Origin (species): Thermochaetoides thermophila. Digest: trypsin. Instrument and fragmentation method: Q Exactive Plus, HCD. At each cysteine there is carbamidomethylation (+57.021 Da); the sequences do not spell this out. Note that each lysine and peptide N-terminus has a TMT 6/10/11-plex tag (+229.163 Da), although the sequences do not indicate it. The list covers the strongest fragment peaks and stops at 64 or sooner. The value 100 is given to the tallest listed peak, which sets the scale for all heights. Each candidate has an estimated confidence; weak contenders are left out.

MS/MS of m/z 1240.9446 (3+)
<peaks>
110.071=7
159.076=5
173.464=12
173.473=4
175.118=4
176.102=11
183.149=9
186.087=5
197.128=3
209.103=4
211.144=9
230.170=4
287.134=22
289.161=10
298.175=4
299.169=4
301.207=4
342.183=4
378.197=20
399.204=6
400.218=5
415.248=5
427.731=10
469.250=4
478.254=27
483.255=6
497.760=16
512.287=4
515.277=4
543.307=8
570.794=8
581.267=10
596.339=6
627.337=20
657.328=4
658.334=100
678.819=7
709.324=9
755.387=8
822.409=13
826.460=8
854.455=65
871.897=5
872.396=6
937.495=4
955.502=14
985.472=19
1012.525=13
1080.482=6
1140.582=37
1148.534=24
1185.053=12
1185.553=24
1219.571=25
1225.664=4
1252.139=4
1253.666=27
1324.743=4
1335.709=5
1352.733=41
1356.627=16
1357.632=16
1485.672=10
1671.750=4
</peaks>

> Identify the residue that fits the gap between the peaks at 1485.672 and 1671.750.
The spacing of 186.078 matches tryptophan (W), whose residue mass is 186.079.

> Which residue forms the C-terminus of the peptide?
The residue is arginine (R).

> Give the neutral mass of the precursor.
The m/z less the proton mass (1.00728), all multiplied by 3, is 3719.812 Da.

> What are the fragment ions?
imm(H) = 110.071; int(TG) = 159.076; y1 = 175.118; int(PL-28) = 183.149; int(GQ) = 186.087; int(PV) = 197.128; int(HA) = 209.103; int(PL) = 211.144; whole tag = 230.170; int(TGQ) = 287.134; y2 = 289.161; int(PVT) = 298.175; int(GQL) = 299.169; b1 = 301.207; int(PLM) = 342.183; int(PLMG) = 399.204; int(TGQL) = 400.218; b2 = 415.248; int(PVTGQ) = 483.255; int(PLMGI) = 512.287; b3 = 543.307; y4 = 581.267; int(PVTGQL) = 596.339; b4 = 658.334; y10^2 = 678.819; y5 = 709.324; b5 = 755.387; y6 = 822.409; a6 = 826.460; b6 = 854.455; y13^2 = 871.897; y13^2 isotope = 872.396; b7-18 = 937.495; b7 = 955.502; y7 = 985.472; b8 = 1012.525; b9 = 1140.582; y8 = 1148.534; y19^2 = 1185.053; y19^2 isotope = 1185.553; y9 = 1219.571; a10 = 1225.664; b10 = 1253.666; a11 = 1324.743; b11-17 = 1335.709; b11 = 1352.733; y10 = 1356.627; y10 isotope = 1357.632; y11 = 1485.672; y12 = 1671.750

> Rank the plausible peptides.
ANQDPVTGQLVPLMGIDAWEHAYYLQYENR, 99%

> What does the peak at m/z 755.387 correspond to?
At m/z 755.387: b5, corresponding to the first 5 residues (ANQDP), charge 1+.

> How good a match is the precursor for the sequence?
The expected m/z is 1240.9488, making the error -3.4 ppm.

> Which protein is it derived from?
Superoxide dismutase (CTHT_0019550, G0S339, Chaetomium thermophilum), residues 174 to 203.